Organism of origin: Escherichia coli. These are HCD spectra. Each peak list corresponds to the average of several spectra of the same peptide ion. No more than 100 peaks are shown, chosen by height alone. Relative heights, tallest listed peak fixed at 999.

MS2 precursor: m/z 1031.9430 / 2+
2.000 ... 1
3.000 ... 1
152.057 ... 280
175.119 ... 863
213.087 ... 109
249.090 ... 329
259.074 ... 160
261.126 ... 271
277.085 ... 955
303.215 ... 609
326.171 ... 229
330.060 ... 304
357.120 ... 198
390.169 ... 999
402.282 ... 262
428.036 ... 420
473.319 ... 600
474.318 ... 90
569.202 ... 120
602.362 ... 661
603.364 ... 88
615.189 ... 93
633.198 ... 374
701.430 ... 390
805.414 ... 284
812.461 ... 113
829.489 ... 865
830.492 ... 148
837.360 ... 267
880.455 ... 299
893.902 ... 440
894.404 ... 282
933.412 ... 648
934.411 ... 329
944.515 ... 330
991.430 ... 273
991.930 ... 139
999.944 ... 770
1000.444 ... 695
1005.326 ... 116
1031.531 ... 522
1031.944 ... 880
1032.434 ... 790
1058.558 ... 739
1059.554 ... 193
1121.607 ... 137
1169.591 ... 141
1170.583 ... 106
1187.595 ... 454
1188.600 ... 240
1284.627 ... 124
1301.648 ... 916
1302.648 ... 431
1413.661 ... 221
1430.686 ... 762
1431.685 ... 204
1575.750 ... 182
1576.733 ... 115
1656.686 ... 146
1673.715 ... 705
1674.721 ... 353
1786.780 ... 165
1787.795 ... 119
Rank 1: M[Oxidation]EIY[Phospho]ENENDQVEAVKR
ID confidence: near certain
PTMs: oxidation on M1 and phosphorylation on Y4 | Formula: C82H132N23O35PS | Calculated monoisotopic mass: 2061.8715 Da | Bond coverage: 14 of 15 | Protein match: Ancillary SecYEG translocon subunit (yfgM, P76576) | Position in protein: 1-16
Annotated peaks: 175.119 (y1), 303.215 (y2), 402.282 (y3), 473.319 (y4), 602.362 (y5), 701.430 (y6), 829.489 (y7), 944.515 (y8), 1058.558 (y9), 1187.595 (y10), 1301.648 (y11), 1430.686 (y12), 1673.715 (y13), 837.360 (y13²⁺), 893.902 (y14²⁺), 277.085 (b2), 390.169 (b3), 633.198 (b4), 1005.326 (b7), 812.461 (y7-NH3), 1169.591 (y10-H2O), 1284.627 (y11-NH3), 1413.661 (y12-NH3), 1656.686 (y13-NH3), 213.087 (b2-CH4SO), 259.074 (b2-H2O), 326.171 (b3-CH4SO), 569.202 (b4-CH4SO), 615.189 (b4-H2O), 249.090 (a2), 999.944 (prec-CH4SO²⁺), 1031.944 (prec²⁺), 357.120 (internal-IY[Phospho]), 474.318 (y4 isotope), 603.364 (y5 isotope), 830.492 (y7 isotope), 894.404 (y14²⁺ isotope), 1000.444 (prec-CH4SO²⁺ isotope), 1032.434 (prec²⁺ isotope), 1059.554 (y9 isotope), 1170.583 (y10-H2O isotope), 1188.600 (y10 isotope), 1302.648 (y11 isotope), 1431.685 (y12 isotope), 1674.721 (y13 isotope)